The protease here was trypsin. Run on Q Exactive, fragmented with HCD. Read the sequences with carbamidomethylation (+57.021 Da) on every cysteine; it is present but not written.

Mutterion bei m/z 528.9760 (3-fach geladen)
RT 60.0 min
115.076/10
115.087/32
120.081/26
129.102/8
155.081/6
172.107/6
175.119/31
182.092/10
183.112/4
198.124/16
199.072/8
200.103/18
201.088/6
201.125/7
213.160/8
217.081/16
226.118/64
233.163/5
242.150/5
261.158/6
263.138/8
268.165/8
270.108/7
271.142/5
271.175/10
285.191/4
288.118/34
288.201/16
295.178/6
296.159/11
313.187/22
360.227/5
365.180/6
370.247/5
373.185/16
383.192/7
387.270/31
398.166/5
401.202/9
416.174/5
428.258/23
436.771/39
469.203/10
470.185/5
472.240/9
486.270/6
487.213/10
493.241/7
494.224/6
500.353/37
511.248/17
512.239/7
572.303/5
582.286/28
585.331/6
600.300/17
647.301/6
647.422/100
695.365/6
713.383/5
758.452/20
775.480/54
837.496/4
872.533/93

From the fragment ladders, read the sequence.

The uncharged mass of the precursor at m/z 528.9760 (3+) is 1583.906 Da.

y ladder as read from the C-terminus, with water plus a proton (19.018) as the base:
y1 175.119: +156.101 = R
y2 288.201: +113.082 = L/I
y3 387.270: +99.069 = V
y4 500.353: +113.083 = L/I
y5 647.422: +147.069 = F
y6 775.480: +128.058 = Q
y7 872.533: +97.053 = P
Subtract the last y ion from the whole peptide (MH+): 712.38 = a gap (residues unknown)

Beginning at a proton (1.007), read the b ions from the N-terminus:
b2 200.103: +199.096 = perhaps A + Q (order unknown)
b3 313.187: +113.084 = L/I
b 600.300: +287.113 = perhaps T + W (order unknown)
b 713.383: +113.083 = L/I

So far the sequence reads [199.096]L[287.113]LPQFLVLR, with masses in place of the unread parts. L stands for leucine or isoleucine, which have the same mass.

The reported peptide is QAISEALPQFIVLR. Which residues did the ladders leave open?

QA accounts for the 199.096 gap (calc. 199.096).
SEA accounts for the 287.113 gap (calc. 287.112).
The peptide's calculated mass is 1583.904 Da.

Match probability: 0.99
Fragment assignments: 175.12 -> y1 | 288.20 -> y2 | 387.27 -> y3 | 500.35 -> y4 | 647.42 -> y5 | 775.48 -> y6 | 872.53 -> y7 | 436.77 -> y7^2 | 200.10 -> b2 | 313.19 -> b3 | 600.30 -> b6 | 713.38 -> b7 | 271.18 -> y2-NH3 | 370.25 -> y3-NH3 | 758.45 -> y6-NH3 | 428.26 -> y7-NH3^2 | 182.09 -> b2-H2O | 295.18 -> b3-H2O | 296.16 -> b3-NH3 | 383.19 -> b4-NH3 | 511.25 -> b5-H2O | 512.24 -> b5-NH3 | 582.29 -> b6-H2O | 695.37 -> b7-H2O | 172.11 -> a2 | 285.19 -> a3 | 572.30 -> a6 | 183.11 -> internal IS-H2O | 198.12 -> internal PQ-CO | 199.07 -> internal SE-H2O | 201.09 -> internal EA | 201.13 -> internal IS | 213.16 -> internal IV | 217.08 -> internal SE | 226.12 -> internal PQ | 233.16 -> internal FI-CO | 261.16 -> internal FI | 270.11 -> internal SEA-H2O | 288.12 -> internal SEA | 360.23 -> internal FIV | 373.19 -> internal PQF | 401.20 -> internal AISE | 486.27 -> internal LPQF | 120.08 -> imm(F)